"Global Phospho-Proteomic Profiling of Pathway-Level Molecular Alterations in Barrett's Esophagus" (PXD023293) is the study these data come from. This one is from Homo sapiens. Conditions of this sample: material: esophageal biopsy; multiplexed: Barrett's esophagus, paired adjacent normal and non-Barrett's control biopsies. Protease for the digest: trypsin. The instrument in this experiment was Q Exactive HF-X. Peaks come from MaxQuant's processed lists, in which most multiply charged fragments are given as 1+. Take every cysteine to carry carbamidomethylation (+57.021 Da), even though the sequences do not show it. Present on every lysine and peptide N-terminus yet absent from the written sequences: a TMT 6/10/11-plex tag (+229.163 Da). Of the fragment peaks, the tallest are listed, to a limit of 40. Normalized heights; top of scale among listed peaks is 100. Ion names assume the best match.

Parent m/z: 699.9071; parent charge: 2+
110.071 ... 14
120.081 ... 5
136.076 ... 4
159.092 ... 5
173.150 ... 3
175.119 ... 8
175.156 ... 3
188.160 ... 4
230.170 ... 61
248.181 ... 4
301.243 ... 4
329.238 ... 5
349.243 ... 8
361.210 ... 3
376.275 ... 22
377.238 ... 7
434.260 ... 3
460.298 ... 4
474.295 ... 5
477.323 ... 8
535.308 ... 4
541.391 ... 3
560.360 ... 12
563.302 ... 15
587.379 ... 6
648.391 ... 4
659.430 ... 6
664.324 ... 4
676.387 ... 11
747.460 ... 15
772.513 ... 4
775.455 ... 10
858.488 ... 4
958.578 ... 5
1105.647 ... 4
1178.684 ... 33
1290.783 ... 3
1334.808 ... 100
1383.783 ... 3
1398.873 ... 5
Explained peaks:
376.275: y1
477.323: y2
377.238: b1
434.260: b2
563.302: b3
676.387: b4
775.455: b5
460.298: y2-NH3
560.360: y3-CH4SO
659.430: y4-CH4SO
772.513: y5-CH4SO
958.578: y7-CH4SO
858.488: b6-CH4SO
349.243: a1
535.308: a3
648.391: a4
747.460: a5
120.081: imm F
230.170: whole tag
First choice: FGELVM[Oxidation]TK
Reliability: 99%
Modifications: oxidation on M6 | Error: +0.2 ppm | Matched intensity: 48% | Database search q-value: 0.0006 | Protein: Trifunctional enzyme subunit alpha, mitochondrial (HADHA, P40939) | Neutral mass: 1397.800 Da | Stretches of unproven order: none